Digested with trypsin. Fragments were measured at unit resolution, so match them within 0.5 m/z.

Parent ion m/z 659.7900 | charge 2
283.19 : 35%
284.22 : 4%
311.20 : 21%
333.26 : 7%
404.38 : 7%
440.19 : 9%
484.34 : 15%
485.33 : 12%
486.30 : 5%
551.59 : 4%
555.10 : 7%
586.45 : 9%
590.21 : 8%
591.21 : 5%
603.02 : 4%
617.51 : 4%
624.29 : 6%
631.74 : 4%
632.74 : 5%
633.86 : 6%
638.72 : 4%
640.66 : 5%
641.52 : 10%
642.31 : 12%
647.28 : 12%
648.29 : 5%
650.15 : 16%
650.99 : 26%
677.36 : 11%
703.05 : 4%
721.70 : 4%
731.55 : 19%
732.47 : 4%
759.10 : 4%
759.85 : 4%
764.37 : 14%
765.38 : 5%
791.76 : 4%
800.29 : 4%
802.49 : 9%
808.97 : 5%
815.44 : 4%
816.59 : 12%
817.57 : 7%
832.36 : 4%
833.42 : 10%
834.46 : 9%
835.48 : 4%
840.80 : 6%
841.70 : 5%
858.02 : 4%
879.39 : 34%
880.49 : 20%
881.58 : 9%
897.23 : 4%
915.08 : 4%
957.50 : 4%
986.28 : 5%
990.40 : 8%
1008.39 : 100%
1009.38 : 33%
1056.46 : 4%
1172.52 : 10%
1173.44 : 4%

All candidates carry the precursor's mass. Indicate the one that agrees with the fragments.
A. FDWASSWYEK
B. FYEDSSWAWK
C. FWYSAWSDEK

B. Matched fragment ions of the b and y series: 4 for A, 15 for B and 3 for C.

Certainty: almost certain
Fragment annotation: 283.19 a2 | 311.20 b2 | 333.26 y2 | 404.38 y3 | 440.19 b3 | 555.10 b4 | 586.45 y9^2 | 590.21 y4 | 624.29 b5-H2O | 642.31 b5 | 650.99 precursor-H2O^2 | 677.36 y5 | 764.37 y6 | 765.38 y6 isotope | 879.39 y7 | 880.49 y7 isotope | 986.28 b8 | 990.40 y8-H2O | 1008.39 y8 | 1009.38 y8 isotope | 1172.52 b9 | 1173.44 b9 isotope